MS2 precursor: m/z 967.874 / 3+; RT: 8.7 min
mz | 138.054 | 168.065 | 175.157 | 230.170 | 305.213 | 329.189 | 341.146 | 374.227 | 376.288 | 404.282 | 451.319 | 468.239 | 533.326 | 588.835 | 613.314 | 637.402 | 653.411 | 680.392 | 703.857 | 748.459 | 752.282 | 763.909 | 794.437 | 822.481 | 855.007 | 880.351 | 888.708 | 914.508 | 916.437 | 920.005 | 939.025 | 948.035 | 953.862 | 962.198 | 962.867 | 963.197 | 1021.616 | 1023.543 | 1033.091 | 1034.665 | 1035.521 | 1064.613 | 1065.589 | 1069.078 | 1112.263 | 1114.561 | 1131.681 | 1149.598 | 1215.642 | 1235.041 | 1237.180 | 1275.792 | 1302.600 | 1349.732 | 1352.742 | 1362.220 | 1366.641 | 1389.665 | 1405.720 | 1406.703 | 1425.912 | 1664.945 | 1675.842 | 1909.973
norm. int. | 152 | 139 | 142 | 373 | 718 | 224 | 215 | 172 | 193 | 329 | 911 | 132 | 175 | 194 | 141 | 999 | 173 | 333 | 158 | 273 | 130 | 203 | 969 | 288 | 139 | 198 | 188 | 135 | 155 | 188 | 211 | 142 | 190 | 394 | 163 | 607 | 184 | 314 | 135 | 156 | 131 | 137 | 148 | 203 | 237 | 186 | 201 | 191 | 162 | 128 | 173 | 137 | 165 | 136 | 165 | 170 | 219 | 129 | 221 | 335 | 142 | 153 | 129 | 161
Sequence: [+304.2071]-VEFNIRK[+304.2071]PN[+0.9840]EGADGQWK[+304.2071] (70%); else [+304.2071]-VEFNIR[+0.9840]K[+304.2071]PNEGADGQWK[+304.2071] (15%)
Taxon: Homo sapiens
Neutral mass: 2900.600 Da
Marked peaks under the best match:
m/z 305.213: whole tag
m/z 376.288: a1
m/z 404.282: b1
m/z 451.319: y1
m/z 533.326: b2
m/z 637.402: y2
m/z 680.392: b3
m/z 703.857: y10(2+)
m/z 748.459: b7(2+)
m/z 794.437: b4
m/z 822.481: y4
m/z 920.005: y11(2+)
m/z 939.025: b11-NH3(2+)
m/z 962.198: p-NH3(3+)
m/z 1069.078: b14(2+)
m/z 1389.665: y10-NH3
m/z 1406.703: y10

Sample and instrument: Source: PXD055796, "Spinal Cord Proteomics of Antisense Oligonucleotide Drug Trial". The sample comes from Homo sapiens. Conditions of this sample: run type: fraction series; material: spinal cord tissue; extract: high-pH reversed-phase peptide fraction; fraction: 05. Digested with trypsin. These are HCD spectra acquired on Orbitrap Astral.